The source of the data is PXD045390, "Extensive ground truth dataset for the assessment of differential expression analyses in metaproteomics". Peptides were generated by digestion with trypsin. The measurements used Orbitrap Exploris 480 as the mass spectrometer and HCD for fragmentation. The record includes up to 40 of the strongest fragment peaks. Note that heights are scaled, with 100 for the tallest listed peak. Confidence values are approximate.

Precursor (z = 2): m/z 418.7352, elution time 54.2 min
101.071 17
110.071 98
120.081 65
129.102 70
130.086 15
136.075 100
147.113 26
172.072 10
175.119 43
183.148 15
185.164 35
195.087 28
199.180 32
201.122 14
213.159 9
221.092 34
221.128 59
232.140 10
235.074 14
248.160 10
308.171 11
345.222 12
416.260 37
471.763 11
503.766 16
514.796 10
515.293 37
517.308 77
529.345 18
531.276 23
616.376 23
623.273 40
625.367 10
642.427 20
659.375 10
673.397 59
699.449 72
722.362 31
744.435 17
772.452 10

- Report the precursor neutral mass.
  835.456 Da, i.e. (m/z − 1.00728) × 2.

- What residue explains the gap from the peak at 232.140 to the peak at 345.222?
  Observed difference: 113.082. Matching residue: leucine or isoleucine (L/I). Residue mass: 113.084.

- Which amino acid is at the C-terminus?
  Arginine, written R.

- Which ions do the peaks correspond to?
  imm Y = 136.08, y1 = 175.12, b2 = 221.09, y2 = 232.14, y3 = 345.22, y4 = 416.26, y5 = 517.31, y6 = 616.38, y7 = 673.40

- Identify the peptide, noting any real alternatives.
  YGVTALGR
Reliability: 99%
Looks chimeric with: HGLLGLAR/2 at m/z 418.76, with b2 = 195.09, b3 = 308.17, y5 = 529.35, y6 = 642.43, y7 = 699.45